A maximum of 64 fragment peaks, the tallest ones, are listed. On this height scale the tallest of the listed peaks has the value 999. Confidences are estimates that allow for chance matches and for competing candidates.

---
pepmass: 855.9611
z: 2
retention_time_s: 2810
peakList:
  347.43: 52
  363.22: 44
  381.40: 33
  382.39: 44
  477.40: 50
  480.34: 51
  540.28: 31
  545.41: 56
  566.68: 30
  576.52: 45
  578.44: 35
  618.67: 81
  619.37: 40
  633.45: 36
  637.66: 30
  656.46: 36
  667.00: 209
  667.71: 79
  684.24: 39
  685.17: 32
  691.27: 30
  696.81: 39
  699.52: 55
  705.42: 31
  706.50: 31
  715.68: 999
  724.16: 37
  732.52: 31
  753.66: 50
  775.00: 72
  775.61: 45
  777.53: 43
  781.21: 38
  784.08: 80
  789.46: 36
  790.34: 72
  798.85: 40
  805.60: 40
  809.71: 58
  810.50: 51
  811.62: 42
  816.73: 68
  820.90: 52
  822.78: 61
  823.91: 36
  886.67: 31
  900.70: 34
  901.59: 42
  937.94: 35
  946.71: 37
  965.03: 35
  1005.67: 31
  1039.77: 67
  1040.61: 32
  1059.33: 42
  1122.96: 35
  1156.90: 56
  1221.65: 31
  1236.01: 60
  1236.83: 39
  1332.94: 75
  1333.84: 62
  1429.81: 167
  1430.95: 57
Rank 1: GSHPPPVGQPPDVVSLK
Certainty: near certain, 98%
Formula: C77H123N21O23; Error: -1.4 ppm; From protein: Discs large 5, isoform A (Dlg5, Q9VKG8); Precursor neutral mass: 1709.908 Da; Stretches of unproven order: G1-S2, P6-V7, G8-V14, S15-K17
Peaks accounted for: 347.43 y3, 1039.77 y10, 618.67 y12^2+, 1332.94 y13, 667.00 y13^2+, 1429.81 y14, 715.68 y14^2+, 784.08 y15^2+, 1040.61 y10 iso1, 1333.84 y13 iso1, 1430.95 y14 iso1

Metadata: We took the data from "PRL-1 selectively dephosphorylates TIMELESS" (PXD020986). organism=Drosophila melanogaster. Conditions of this sample: strain: S2; material: cells, immunoprecipitated gel band. Protease used: trypsin. Instrument: LTQ Orbitrap Elite, CID. Fragment masses are of low resolution, good to about 0.5 m/z.